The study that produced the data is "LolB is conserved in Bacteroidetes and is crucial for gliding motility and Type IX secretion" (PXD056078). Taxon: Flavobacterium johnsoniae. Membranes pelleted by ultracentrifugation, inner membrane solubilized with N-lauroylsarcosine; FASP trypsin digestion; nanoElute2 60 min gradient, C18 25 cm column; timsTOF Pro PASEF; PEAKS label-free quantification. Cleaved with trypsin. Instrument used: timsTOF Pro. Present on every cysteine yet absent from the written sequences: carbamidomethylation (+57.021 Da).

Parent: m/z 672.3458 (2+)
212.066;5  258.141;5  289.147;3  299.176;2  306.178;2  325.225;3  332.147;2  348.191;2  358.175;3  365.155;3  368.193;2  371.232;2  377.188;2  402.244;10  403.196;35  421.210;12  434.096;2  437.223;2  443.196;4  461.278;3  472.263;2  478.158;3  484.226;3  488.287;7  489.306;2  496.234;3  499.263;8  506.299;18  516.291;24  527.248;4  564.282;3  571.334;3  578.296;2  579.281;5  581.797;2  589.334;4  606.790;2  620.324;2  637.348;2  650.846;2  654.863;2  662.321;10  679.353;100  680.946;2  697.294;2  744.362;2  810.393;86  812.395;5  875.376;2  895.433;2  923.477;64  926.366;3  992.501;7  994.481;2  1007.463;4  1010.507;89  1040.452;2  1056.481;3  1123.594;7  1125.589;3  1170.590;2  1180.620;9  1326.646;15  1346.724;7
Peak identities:
a3	306.18
internal GLSL	371.23
y3	402.24
b4-H2O	403.20
b4	421.21
y4-NH3	499.26
y4	516.29
y5-NH3	662.32
y5	679.35
y6	810.39
y7	923.48
y8-H2O	992.50
y8	1010.51
b9	1056.48
y9	1123.59
y10	1180.62
Candidates, best first:
- YGLSLMYNNIR: very likely, 95%
PTMs: none | Calculated monoisotopic mass: 1342.6704 Da | Mass error: +5.0 ppm | Bonds covered: 9 of 10 | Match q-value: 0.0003 | Neutral mass: 1342.677 Da | Stretches of unproven order: I10-R11